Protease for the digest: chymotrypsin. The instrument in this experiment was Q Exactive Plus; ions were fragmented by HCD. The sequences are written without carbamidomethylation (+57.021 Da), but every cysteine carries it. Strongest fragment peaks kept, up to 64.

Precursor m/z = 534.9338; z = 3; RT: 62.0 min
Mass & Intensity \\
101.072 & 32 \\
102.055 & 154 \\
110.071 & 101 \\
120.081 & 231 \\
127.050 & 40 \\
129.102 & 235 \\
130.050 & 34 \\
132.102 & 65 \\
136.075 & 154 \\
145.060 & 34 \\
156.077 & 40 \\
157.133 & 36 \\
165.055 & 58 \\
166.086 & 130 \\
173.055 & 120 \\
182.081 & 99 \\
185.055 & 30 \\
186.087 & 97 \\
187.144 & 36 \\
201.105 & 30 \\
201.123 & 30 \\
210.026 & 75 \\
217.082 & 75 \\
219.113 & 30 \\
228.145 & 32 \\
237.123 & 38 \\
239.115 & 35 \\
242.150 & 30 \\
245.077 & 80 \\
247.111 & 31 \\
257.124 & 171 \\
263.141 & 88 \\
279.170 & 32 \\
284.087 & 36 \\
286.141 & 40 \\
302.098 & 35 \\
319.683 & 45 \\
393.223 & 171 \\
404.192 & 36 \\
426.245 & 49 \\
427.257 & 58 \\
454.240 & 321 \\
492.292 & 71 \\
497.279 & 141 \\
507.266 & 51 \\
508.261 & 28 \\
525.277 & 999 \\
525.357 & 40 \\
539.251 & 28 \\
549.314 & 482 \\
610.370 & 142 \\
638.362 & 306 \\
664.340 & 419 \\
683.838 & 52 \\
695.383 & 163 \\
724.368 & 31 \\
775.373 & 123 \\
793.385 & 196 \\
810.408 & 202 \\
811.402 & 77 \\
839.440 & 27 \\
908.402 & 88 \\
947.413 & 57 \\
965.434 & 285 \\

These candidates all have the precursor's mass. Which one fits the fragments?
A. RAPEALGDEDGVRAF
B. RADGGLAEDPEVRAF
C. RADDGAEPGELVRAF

Option A: RAPEALGDEDGVRAF.

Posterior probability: 0.99
Marked peaks:
  102.055 imm E
  120.081 imm F
  145.060 int GD-CO
  166.086 y1
  173.055 int GD
  217.082 int DE-CO
  219.113 b4-NH3²⁺
  228.145 b2
  237.123 y2
  242.150 int ALG
  245.077 int DE
  263.141 b5²⁺
  284.087 int GDE-H2O
  286.141 int LGD
  302.098 int GDE
  319.683 b6²⁺
  393.223 y3
  426.245 a4
  454.240 b4
  492.292 y4
  497.279 a5
  507.266 b5-H2O
  525.277 b5
  549.314 y5
  610.370 a6
  638.362 b6
  664.340 y6
  683.838 b13²⁺
  695.383 b7
  775.373 y7-H2O
  793.385 y7
  810.408 b8
  908.402 y8
  947.413 y9-H2O
  965.434 y9